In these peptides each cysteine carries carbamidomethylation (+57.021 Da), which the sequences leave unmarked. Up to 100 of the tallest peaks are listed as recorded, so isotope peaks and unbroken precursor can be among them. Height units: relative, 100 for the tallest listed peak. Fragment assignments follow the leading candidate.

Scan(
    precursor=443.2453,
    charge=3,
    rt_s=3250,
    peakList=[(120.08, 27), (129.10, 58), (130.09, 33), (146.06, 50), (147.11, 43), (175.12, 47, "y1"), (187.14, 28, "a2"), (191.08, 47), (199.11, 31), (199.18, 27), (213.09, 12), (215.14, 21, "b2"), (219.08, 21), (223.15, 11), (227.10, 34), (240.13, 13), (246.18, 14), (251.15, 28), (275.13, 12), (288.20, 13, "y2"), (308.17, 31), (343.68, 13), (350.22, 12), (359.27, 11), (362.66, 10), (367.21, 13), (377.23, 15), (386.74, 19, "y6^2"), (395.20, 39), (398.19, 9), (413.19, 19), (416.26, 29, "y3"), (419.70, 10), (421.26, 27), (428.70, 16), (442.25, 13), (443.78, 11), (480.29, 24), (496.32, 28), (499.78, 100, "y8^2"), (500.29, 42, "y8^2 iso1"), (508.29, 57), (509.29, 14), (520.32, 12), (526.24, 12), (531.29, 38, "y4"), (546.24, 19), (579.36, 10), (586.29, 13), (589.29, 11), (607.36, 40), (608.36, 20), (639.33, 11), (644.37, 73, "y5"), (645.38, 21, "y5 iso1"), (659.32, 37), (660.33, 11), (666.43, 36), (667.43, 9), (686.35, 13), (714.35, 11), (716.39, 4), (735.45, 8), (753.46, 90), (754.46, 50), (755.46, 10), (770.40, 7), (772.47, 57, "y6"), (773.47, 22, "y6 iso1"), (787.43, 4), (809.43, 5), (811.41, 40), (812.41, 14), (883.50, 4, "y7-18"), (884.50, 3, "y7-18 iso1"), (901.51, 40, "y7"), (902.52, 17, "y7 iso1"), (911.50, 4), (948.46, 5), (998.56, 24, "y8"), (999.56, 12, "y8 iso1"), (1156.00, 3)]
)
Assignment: ITDPEKLDQIR (almost certain, 99%)
Precursor error: -0.2 ppm
Matched intensity: 31%
Bond coverage: 9 of 10
Precursor neutral mass: 1326.714 Da
Termini: one end was not made by the enzyme

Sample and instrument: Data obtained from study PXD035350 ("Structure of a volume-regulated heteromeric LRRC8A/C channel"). Species in the dataset: Homo sapiens and Mus musculus. Affinity-purified LRRC8A/C volume-regulated anion channel complexes from HEK293 cells (endogenous or overexpressed) were analysed by targeted mass spectrometry. Heavy-labelled reference peptides were used to determine the absolute ratio of LRRC8A to LRRC8C subunits. The proteins had been digested by trypsin. The mass spectrometer used for acquisition was Orbitrap Exploris 480.